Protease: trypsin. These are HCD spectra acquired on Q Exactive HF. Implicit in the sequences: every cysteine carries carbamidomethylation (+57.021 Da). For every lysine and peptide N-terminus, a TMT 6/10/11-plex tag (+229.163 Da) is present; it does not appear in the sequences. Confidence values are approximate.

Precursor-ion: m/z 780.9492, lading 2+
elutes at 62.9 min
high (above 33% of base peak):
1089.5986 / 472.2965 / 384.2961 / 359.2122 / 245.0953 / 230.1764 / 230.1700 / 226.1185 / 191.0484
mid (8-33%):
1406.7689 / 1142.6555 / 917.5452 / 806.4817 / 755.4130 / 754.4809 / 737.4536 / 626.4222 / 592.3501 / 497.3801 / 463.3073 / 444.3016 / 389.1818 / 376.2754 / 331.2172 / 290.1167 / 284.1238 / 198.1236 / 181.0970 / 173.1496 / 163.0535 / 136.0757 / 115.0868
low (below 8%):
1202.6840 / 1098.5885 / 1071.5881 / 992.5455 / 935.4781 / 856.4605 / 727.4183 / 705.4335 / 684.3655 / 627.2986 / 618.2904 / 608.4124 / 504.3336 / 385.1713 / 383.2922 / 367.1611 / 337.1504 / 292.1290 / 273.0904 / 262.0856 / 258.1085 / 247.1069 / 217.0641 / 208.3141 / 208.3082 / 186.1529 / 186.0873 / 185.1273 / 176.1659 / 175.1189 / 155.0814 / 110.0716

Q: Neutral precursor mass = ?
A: The expression (m/z − 1.00728) × 2 evaluates to 1559.884 Da.

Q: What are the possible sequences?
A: ELPGETLESK
Match confidence: 0.99

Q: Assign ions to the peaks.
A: 230.1700 (whole tag), 284.1238 (internal PGE), 331.2172 (a1), 359.2122 (b1), 376.2754 (y1), 385.1713 (internal PGET), 444.3016 (a2), 463.3073 (y2), 472.2965 (b2), 592.3501 (y3), 627.2986 (internal PGETLE), 705.4335 (y4), 727.4183 (a5), 755.4130 (b5), 806.4817 (y5), 856.4605 (b6), 992.5455 (y7), 1071.5881 (y8-H2O), 1089.5986 (y8), 1098.5885 (b8), 1202.6840 (y9)

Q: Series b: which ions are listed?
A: b1, b2, b5, b6 and b8.